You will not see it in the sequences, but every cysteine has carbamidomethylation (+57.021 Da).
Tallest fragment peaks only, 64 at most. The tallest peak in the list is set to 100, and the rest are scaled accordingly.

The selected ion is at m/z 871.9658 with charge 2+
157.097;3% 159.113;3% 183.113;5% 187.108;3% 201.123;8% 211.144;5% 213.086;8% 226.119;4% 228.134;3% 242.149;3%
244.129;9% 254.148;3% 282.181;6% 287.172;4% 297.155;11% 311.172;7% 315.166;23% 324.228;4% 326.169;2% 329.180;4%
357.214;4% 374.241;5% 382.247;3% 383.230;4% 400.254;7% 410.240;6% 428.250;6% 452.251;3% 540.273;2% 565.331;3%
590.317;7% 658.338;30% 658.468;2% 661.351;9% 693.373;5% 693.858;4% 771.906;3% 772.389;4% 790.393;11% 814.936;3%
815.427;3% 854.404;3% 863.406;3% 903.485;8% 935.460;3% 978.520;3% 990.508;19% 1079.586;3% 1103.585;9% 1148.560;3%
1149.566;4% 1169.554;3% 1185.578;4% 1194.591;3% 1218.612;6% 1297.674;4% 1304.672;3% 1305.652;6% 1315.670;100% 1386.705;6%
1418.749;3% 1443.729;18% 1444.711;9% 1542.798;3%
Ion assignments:
157.097	int(VG)
159.113	int(SV-CO)
183.113	b2-H2O
187.108	int(SV)
201.123	b2
213.086	int(PD)
226.119	int(GAP)
228.134	int(VGA)
244.129	int(SVG)
282.181	b3-H2O
315.166	int(SVGA)
326.169	int(PDL)
357.214	b4
374.241	y4
400.254	a5
410.240	b5-H2O
428.250	b5
590.317	y6
658.338	y13^2
661.351	y7
693.858	y14^2
771.906	y16^2
772.389	y8-H2O
790.393	y8
815.427	y17^2
903.485	y9
990.508	y10
1103.585	y11
1218.612	y12
1297.674	y13-H2O
1315.670	y13
1386.705	y14
1443.729	y15
1542.798	y16
Plausible peptides: {"ISVGAPDLSLEASEGGIK": "good, 90%"}
Mods: none
Chemical formula: C75H127N19O28
Precursor error: +4.2 ppm
Matched intensity: 74%
Backbone bonds with an ion: 13 of 17
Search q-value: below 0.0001
Measured neutral mass: 1741.917 Da
Order not fixed by the main ion series: S13-E14, G15-K18
Looks chimeric with: ETTDTDTADQVIASFK (2+, m/z 871.40): y4 452.251, y5 565.331, y9 978.520, y11 1194.591

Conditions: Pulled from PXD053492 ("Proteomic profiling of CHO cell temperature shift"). Material from Cricetulus griseus was analysed. Sample conditions: strain: CHO-K1 (monoclonal antibody producing); material: cells; medium: SFM-II; treatment: 37 °C (no shift). Peptides were generated by digestion with trypsin. Mass spectrometer Orbitrap Eclipse, fragmentation HCD.